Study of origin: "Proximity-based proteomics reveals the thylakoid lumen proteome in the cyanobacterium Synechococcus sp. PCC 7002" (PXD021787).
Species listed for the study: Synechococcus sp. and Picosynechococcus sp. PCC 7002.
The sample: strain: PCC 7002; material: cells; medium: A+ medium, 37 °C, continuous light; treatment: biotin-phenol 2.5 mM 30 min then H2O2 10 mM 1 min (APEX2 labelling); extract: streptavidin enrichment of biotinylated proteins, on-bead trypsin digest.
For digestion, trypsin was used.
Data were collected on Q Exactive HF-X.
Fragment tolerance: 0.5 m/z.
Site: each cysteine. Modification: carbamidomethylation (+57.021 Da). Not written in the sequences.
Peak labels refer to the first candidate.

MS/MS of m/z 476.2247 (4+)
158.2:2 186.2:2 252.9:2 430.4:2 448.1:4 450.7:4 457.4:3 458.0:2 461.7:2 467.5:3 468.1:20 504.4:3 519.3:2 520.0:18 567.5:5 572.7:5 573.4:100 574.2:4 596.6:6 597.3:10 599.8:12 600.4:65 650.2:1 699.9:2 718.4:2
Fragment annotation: 504.4 (y4); 252.9 (y4²⁺); 599.8 (y10²⁺); 520.0 (y13³⁺); 573.4 (y14³⁺); 186.2 (b2)
Top hit: NACMVQHDNTKVPMTR
How sure: 90%
Modified residues: only the fixed ones; Chemical formula: C76H128N26O25S3; Precursor mass error: -0.5 ppm; Explained intensity: 49%; Bond coverage: 4 of 15; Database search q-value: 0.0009; Protein: Small ribosomal subunit protein uS8 (rpsH, B1XJS6); Measured neutral mass: 1900.870 Da; Order not shown by the fragments: N1-A2, M4-Q6, H7-V12, P13-R16